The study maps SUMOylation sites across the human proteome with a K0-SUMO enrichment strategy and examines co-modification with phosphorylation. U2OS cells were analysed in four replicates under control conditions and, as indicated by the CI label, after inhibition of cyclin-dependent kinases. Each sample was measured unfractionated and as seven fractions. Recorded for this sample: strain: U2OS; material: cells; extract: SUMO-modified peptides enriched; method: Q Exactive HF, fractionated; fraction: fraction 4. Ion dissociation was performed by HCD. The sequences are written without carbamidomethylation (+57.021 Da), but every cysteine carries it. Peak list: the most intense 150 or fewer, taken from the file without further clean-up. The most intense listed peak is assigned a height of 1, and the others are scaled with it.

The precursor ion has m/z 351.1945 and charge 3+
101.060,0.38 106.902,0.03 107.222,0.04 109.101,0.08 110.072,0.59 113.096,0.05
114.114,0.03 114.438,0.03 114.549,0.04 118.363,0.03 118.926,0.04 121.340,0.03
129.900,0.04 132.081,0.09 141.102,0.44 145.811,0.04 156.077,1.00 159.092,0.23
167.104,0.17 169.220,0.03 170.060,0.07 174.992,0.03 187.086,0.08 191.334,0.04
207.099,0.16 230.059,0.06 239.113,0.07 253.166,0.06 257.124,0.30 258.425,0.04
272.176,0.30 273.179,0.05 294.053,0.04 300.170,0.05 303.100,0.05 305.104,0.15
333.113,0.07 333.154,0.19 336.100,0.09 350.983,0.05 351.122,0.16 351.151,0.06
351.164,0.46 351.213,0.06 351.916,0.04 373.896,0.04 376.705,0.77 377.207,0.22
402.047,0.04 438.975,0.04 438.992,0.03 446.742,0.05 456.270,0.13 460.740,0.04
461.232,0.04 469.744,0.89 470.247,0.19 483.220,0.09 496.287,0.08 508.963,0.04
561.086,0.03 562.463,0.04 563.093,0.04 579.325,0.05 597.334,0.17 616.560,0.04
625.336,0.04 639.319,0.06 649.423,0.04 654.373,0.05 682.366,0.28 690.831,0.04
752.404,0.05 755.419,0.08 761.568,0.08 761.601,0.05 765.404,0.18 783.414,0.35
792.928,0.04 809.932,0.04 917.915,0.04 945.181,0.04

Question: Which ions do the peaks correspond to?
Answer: 110.072 [Imm-H]; 156.077 [y1+]; 159.092 [Imm-W]; 239.113 [y2-H2O+]; 257.124 [y2+]; 272.176 [a2+]; 273.179 [a2+ isotope]; 300.170 [b2+]; 376.705 [y6++]; 377.207 [y6++ isotope]; 456.270 [WLR internal]; 460.740 [y7-H2O++]; 461.232 [y7-NH3++]; 469.744 [y7++]; 470.247 [y7++ isotope]; 483.220 [y4+]; 496.287 [LRPE internal]; 639.319 [y5+]; 752.404 [y6+]

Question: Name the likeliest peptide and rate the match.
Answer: LWLRPETH, 99%

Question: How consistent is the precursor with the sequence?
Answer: The theoretical m/z is 351.1943, which gives an error of +0.6 ppm.